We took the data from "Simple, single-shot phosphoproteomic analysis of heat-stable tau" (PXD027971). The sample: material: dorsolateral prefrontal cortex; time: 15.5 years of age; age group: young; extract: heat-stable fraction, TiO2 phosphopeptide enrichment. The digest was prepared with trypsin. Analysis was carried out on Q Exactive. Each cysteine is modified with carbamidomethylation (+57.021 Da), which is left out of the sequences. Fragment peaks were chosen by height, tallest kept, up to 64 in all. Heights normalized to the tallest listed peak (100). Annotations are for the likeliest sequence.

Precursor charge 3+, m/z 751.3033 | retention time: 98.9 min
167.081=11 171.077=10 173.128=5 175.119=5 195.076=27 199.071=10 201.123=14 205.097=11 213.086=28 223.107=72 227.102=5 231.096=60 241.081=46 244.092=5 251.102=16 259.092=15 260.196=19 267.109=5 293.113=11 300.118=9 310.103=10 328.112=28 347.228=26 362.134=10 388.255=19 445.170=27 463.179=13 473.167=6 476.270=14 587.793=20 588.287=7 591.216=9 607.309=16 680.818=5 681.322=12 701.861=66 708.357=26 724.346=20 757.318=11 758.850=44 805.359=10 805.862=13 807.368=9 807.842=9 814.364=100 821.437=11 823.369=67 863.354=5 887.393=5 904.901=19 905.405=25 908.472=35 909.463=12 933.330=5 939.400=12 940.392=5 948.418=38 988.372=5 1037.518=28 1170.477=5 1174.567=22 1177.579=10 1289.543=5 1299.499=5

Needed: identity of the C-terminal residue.
Lysine, written K.

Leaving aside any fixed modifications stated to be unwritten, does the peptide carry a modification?
Yes. What should be reported: phosphorylation on S6.

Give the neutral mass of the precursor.
2250.888 Da, where the mass equals 3 times (m/z − 1.00728).

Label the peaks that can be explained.
173.13 int(SL-CO) | 201.12 int(SL) | 223.11 int(SY-CO) | 231.10 a2 | 241.08 b2-H2O | 251.10 int(SY) | 259.09 b2 | 260.20 y2 | 267.11 int(EH) | 293.11 int(YE) | 328.11 b3-H2O | 347.23 y3 | 362.13 int(TME) | 476.27 y4 | 587.79 y10^2 | 607.31 y5 | 680.82 y12^2 | 708.36 y6 | 724.35 y13^2 | 758.85 y14-H3PO4^2 | 807.84 y14^2 | 821.44 y7 | 823.37 y15-H3PO4^2 | 863.35 y15-H2O^2 | 904.90 y16-H3PO4^2 | 905.41 y16-H3PO4^2 iso1 | 908.47 y8 | 948.42 y17-H3PO4^2 | 1037.52 y9 | 1174.57 y10

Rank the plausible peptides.
EESYES(ph)SGEHESLTMESLK (prob. 90%); EESYESS(ph)GEHESLTMESLK (prob. 10%)

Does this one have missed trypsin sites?
No.

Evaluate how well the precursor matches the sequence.
The m/z calculates to 751.3031, so the error is +0.2 ppm.

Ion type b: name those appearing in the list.
b2.

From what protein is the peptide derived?
Microtubule-associated protein 2 (Map2, P15146, Rattus norvegicus), residues 1135 to 1153; it is shared, with other genes numbering 2.